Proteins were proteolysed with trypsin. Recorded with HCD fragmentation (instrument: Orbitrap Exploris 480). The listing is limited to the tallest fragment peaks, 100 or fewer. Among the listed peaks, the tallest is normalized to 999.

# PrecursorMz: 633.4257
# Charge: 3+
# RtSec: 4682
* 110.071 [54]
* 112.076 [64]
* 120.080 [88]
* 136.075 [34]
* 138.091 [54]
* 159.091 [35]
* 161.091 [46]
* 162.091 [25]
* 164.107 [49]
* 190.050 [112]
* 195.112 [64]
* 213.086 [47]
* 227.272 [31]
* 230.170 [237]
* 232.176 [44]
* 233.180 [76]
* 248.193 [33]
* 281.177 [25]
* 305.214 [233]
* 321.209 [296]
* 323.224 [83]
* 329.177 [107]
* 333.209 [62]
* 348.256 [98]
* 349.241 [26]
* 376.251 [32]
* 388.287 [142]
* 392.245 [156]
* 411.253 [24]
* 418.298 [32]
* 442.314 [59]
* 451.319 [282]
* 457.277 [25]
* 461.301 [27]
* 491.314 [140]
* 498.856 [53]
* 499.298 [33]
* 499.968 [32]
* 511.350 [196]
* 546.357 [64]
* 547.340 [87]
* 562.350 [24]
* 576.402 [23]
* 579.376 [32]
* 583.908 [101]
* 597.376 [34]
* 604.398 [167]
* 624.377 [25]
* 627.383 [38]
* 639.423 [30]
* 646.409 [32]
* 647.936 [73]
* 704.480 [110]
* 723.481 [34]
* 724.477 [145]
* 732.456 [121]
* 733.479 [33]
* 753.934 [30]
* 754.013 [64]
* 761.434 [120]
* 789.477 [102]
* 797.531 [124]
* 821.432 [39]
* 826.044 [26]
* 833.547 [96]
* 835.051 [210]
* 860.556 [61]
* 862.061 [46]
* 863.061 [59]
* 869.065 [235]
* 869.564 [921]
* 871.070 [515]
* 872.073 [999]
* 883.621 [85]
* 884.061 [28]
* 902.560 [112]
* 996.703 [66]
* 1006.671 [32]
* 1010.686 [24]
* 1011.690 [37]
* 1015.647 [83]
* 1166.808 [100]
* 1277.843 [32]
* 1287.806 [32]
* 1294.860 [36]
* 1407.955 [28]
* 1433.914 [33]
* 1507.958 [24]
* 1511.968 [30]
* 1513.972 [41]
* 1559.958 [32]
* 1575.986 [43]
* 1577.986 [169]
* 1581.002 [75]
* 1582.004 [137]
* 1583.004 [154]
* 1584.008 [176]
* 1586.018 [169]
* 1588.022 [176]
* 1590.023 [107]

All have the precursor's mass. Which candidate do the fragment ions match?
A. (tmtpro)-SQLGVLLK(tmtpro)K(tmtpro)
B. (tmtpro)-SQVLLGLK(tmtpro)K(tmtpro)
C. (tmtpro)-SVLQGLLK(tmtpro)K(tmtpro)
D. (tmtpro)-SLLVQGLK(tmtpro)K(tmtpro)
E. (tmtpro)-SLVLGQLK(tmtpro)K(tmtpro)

C
Tally of matched b and y ions: 11 for A, 13 for B, 20 for C, 10 for D and 13 for E.

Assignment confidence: secure
What each peak is:
- intact tag, 305.214
- b1, 392.245
- y2^2+, 442.314
- y1, 451.319
- b2, 491.314
- y3^2+, 498.856
- a3, 576.402
- y5^2+, 583.908
- b3, 604.398
- y6-17^2+, 639.423
- y6^2+, 647.936
- y7^2+, 704.480
- b8^2+, 724.477
- b4, 732.456
- y8^2+, 754.013
- b5, 789.477
- y2, 883.621
- b6, 902.560
- y3, 996.703
- b7, 1015.647
- y5, 1166.808
- y6-17, 1277.843
- y6, 1294.860
- y7, 1407.955